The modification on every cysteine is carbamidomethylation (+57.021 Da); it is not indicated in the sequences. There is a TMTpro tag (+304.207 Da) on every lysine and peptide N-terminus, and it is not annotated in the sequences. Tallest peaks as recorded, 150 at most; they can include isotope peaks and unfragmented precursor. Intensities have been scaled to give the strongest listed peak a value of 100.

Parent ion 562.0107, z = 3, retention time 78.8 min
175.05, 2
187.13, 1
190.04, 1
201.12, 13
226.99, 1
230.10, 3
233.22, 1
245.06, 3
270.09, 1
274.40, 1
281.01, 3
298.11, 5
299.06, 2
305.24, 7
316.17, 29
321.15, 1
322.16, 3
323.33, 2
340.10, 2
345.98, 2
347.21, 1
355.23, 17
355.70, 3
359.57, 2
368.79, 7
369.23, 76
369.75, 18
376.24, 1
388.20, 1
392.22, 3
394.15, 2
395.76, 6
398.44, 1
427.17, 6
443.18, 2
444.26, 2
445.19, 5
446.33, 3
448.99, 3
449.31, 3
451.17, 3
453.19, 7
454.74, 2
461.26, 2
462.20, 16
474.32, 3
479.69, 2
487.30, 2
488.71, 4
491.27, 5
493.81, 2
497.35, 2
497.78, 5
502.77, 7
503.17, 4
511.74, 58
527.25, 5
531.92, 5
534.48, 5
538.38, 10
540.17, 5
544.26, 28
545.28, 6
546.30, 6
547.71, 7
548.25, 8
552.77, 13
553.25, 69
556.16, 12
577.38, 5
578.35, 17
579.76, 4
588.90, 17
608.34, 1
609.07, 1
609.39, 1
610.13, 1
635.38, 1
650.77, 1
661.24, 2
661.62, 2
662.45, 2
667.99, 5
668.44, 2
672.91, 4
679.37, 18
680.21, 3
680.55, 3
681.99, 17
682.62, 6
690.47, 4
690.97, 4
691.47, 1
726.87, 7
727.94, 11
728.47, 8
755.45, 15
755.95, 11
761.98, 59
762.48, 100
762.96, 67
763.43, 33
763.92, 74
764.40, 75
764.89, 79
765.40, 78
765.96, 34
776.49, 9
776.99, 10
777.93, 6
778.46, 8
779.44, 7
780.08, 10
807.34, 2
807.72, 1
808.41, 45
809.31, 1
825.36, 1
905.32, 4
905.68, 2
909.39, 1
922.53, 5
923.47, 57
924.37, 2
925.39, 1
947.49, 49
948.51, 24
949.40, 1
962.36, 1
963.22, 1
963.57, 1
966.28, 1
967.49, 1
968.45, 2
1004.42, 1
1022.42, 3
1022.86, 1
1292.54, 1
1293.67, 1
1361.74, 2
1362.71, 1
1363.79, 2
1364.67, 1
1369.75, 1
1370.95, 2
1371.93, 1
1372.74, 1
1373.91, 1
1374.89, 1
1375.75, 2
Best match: KPGLATWFR, probability 0.90
Modified residues: only the fixed ones | Calculated monoisotopic mass: 1683.0117 Da | Precursor error: -0.9 ppm | Explained intensity: 15% | Cleavages seen: 5 of 8 | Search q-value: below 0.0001 | From protein: Putative DNA-binding protein (KY5_6572c, A0A291QIF8) | Location: 84-92
Ion assignments: 175.05 is y1; 322.16 is y2; 369.23 is b1^2; 474.32 is y8^2; 491.27 is y3-NH3; 538.38 is b5^2; 556.16 is prec-H2O^3; 588.90 is b6^2; 681.99 is b7^2; 755.45 is b8^2; 776.49 is y6-NH3; 947.49 is y8; 948.51 is y8+i

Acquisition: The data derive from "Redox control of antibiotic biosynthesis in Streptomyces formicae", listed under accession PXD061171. Organism: Streptomyces formicae. Sample conditions: material: whole-cell biomass; medium: SFM agar; time: 5 days growth. The protease used was trypsin. Fragmentation was carried out by CID, with Orbitrap Eclipse as the instrument. Fragment tolerance: 0.5 m/z.